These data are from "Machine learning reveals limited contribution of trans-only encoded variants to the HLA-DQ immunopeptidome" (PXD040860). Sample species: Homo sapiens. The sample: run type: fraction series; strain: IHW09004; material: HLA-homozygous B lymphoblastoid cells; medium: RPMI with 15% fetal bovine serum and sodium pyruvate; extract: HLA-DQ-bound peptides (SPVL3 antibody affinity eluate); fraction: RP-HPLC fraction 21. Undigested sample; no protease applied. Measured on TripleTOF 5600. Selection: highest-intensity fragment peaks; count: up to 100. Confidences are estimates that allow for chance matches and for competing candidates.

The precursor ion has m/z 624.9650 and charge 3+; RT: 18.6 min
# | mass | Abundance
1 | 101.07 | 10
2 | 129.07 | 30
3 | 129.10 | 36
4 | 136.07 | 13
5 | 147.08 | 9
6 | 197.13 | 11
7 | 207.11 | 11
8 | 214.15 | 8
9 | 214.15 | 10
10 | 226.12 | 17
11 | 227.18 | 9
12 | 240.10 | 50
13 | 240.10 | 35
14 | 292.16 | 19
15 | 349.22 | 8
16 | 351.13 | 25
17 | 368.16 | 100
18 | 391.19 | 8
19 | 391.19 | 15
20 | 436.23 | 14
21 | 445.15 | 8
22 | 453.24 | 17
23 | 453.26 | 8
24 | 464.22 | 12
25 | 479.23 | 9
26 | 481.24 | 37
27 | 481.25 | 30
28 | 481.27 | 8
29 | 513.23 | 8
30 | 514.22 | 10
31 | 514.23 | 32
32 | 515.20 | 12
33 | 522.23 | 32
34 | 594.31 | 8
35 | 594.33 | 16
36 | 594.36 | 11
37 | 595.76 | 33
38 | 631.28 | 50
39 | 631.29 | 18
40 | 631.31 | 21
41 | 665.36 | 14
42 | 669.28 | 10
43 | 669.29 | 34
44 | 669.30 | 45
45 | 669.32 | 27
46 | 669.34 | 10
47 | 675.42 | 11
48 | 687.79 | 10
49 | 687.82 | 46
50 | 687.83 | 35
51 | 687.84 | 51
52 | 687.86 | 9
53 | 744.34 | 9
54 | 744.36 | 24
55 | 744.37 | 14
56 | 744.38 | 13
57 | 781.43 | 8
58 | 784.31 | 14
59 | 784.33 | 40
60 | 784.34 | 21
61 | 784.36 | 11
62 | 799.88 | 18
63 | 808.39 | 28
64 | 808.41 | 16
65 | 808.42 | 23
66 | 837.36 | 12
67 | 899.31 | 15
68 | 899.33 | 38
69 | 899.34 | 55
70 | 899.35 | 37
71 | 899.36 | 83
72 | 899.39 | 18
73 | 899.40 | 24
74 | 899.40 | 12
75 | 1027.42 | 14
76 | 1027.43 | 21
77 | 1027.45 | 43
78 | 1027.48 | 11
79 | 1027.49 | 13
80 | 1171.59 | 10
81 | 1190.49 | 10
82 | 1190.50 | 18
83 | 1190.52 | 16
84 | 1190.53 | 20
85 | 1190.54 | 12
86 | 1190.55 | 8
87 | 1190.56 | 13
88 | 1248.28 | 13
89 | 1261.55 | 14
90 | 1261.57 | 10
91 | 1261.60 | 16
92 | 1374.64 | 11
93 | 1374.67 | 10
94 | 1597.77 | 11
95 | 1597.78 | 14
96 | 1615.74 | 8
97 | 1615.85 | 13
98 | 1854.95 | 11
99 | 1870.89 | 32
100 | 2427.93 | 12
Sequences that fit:
1) EQQILAYKDDFMSER (confident)
Mods: none
Elemental formula: C81H125N21O28S
Theoretical neutral mass: 1871.8724 Da
Error: +0.4 ppm
Explained intensity: 36%
Bonds covered: 11 of 14
Taxon: Homo sapiens
Fragment annotation: {"101.07": "Imm-Q", "136.07": "Imm-Y", "240.10": "b2-H2O", "368.16": "b3-H2O", "391.19": "y3", "481.24": "b4-H2O", "514.23": "y8 2+", "522.23": "y4", "594.33": "b5-H2O", "595.76": "y9 2+", "631.28": "y10 2+", "665.36": "b6-H2O", "669.30": "y5", "687.82": "y11 2+", "744.36": "y12 2+", "784.33": "y6", "799.88": "y13-NH3 2+", "808.39": "y13 2+", "899.35": "y7", "1027.45": "y8", "1190.52": "y9", "1261.55": "y10", "1374.64": "y11", "1597.77": "y13-H2O"}